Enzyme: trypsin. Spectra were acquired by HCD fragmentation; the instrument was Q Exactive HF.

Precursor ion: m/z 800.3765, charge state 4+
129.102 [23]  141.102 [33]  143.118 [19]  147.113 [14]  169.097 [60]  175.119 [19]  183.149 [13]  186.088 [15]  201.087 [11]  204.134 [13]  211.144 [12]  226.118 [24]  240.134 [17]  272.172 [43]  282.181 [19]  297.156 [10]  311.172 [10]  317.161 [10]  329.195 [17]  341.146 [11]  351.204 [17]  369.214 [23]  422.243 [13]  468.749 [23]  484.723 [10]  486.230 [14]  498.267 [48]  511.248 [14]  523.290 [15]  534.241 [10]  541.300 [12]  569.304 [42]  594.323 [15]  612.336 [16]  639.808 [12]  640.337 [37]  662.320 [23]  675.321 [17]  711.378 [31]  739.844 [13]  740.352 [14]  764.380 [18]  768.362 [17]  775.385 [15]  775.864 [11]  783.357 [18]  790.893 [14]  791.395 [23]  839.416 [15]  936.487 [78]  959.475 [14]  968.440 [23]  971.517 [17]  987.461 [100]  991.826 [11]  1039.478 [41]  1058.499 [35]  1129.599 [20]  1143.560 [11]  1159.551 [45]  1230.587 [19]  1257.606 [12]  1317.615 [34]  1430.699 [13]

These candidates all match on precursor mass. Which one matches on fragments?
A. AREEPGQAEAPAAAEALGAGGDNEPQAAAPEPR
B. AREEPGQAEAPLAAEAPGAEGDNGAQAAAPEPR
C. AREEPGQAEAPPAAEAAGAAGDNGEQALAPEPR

A, that is, AREEPGQAEAPAAAEALGAGGDNEPQAAAPEPR. Count the b and y ions that match: 17 for A, 12 for B and 10 for C.

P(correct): 0.90
Matched peaks: 175.119 -> y1 +R, 272.172 -> y2 +P, 498.267 -> y4 +PE, 569.304 -> y5 +A, 640.337 -> y6 +A, 711.378 -> y7 +A, 936.487 -> y9 +PQ, 468.749 -> y9^2+, 740.352 -> y15^2+, 486.230 -> b4, 768.362 -> b7 +PGQ, 968.440 -> b9 +AE, 484.723 -> b9^2+, 1039.478 -> b10 +A, 639.808 -> b13^2+ +PAA, 675.321 -> b14^2+ +A, 739.844 -> b15^2+ +E, 987.461 -> y21-H2O^2+, 1058.499 -> b23-H2O^2+, 329.195 -> a3, 186.088 -> int GQ, 201.087 -> int AE, 226.118 -> int PQ, 240.134 -> int APA, 297.156 -> int PQA, 311.172 -> int APAA, 341.146 -> int NEP, 511.248 -> int PAAAEA
Further peaks fit a co-eluting peptide: APLSATAPQLDEEEK, 2+, precursor 799.90. Ions: 147.113 -> y1, 169.097 -> b2, 282.181 -> b3, 369.214 -> b4, 534.241 -> y4, 541.300 -> b6, 612.336 -> b7, 1159.551 -> y10, 1230.587 -> y11, 1317.615 -> y12, 1430.699 -> y13